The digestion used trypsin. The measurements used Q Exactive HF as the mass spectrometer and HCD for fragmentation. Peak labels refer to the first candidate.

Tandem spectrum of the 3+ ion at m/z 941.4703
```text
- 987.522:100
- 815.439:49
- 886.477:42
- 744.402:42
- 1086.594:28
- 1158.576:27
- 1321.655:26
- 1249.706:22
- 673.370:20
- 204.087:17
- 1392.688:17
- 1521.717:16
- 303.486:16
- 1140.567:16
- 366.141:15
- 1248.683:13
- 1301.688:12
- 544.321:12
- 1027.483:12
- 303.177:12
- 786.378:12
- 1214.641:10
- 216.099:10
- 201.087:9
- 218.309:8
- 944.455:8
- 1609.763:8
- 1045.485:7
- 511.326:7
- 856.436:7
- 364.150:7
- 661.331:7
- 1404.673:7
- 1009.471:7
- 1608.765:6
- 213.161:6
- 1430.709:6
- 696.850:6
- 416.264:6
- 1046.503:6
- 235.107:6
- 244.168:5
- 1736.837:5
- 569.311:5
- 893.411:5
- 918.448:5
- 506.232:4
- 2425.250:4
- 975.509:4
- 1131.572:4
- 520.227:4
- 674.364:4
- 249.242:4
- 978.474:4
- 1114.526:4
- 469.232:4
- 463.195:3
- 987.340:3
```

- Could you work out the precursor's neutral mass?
  2821.389 Da, where the mass equals 3 times (m/z − 1.00728).

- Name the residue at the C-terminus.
  That is arginine (R).

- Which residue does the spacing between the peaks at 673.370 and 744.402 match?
  The gap amounts to 71.032; the matching residue is alanine (A) at residue mass 71.037.

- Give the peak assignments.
  - 303.18: y2
- 416.26: y3
- 544.32: y4
- 673.37: y5
- 744.40: y6
- 815.44: y7
- 886.48: y8
- 987.52: y9
- 1086.59: y10
- 1214.64: y11
- 1301.69: y12
- 1430.71: y13
- 786.38: b7
- 944.46: b9
- 1045.49: b10
- 1158.58: b11
- 1321.66: b12
- 661.33: b12^2
- 1392.69: b13
- 696.85: b13^2
- 1521.72: b14
- 1608.77: b15
- 1736.84: b16
- 918.45: b17^2
- 1027.48: b10-H2O
- 1140.57: b11-H2O
- 201.09: int AE
- 216.10: int SQ
- 235.11: int YA
- 364.15: int YAE
- 1609.76: b15 13C

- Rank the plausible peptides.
  SVYLDHAGTTLYAESQVTAAAEQLQR (firm)

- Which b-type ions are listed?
  b7, b9, b10, b11, b12, b13, b14, b15, b16 and b17.